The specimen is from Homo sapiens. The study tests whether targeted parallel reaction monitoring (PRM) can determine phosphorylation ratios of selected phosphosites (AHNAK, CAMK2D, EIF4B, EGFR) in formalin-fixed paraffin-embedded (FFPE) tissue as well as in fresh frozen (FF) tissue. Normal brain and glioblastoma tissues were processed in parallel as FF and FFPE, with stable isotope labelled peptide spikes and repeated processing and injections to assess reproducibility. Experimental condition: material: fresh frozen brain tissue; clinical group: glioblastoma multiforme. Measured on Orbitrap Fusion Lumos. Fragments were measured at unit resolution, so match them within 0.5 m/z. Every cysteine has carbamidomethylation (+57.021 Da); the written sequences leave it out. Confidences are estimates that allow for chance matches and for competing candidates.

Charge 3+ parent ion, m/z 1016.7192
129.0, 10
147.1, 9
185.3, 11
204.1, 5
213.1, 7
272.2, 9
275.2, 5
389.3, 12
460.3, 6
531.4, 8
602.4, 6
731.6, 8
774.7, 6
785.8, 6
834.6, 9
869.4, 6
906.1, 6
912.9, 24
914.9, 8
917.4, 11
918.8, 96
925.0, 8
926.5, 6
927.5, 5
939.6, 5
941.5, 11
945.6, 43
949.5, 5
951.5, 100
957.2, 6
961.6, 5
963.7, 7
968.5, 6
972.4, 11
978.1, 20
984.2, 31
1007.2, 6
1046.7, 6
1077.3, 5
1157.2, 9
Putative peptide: LVEDERS(+79.97)DREETES(+79.97)S(+79.97)EGEEAAAGGGAK 0.65; else LVEDERSDREET(+79.97)ES(+79.97)S(+79.97)EGEEAAAGGGAK 0.15; else LVEDERS(+79.97)DREET(+79.97)ESS(+79.97)EGEEAAAGGGAK 0.10; else LVEDERS(+79.97)DREET(+79.97)ES(+79.97)SEGEEAAAGGGAK 0.05
The doubt is over which residue is modified.
From protein: Ceramide synthase 2 (CERS2, Q96G23); Residues: 335-361; Protein's organism: Homo sapiens; Observed mass: 3047.136 Da
Labelled peaks (best match): 129.0 (y1-H2O) | 147.1 (y1) | 185.3 (a2) | 213.1 (b2) | 275.2 (y3) | 389.3 (y5) | 460.3 (y6) | 531.4 (y7) | 602.4 (y8) | 731.6 (y9) | 785.8 (b13-H3PO4^2+) | 869.4 (b14-H3PO4^2+) | 917.4 (y11) | 918.8 (b14^2+) | 926.5 (b8-H3PO4) | 984.2 (p-H3PO4^3+) | 1046.7 (y12)